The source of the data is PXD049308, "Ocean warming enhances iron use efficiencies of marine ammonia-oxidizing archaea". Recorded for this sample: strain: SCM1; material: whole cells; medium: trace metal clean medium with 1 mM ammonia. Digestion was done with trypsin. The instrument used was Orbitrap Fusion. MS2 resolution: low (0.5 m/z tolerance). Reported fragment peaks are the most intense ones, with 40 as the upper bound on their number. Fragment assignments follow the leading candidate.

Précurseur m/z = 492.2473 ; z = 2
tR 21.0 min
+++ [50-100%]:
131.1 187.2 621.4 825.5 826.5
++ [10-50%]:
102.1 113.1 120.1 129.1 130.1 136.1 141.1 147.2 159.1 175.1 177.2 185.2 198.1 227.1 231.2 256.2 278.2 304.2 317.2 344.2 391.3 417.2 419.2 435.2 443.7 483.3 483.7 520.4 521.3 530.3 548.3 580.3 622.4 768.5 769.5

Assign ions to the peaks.
| m/z | ion |
|---|---|
| 147.2 | y1 |
| 278.2 | y2 |
| 391.3 | y3 |
| 520.4 | y4 |
| 621.4 | y5 |
| 768.5 | y6 |
| 825.5 | y7 |
| 159.1 | b2 |
| 129.1 | y1-H2O |
| 141.1 | b2-H2O |
| 198.1 | b3-H2O |
| 131.1 | a2 |
| 483.3 | precursor-H2O++ |
| 120.1 | immonium F |
| 521.3 | y4 13C |
| 622.4 | y5 13C |
| 769.5 | y6 13C |
| 826.5 | y7 13C |

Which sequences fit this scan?
GTGFTEIMK
Est. probability: 0.99
Could also be: none in contention

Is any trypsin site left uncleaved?
There are none.

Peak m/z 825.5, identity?
m/z 825.5 is y7: the last 7 residues (GFTEIMK), charge 1+.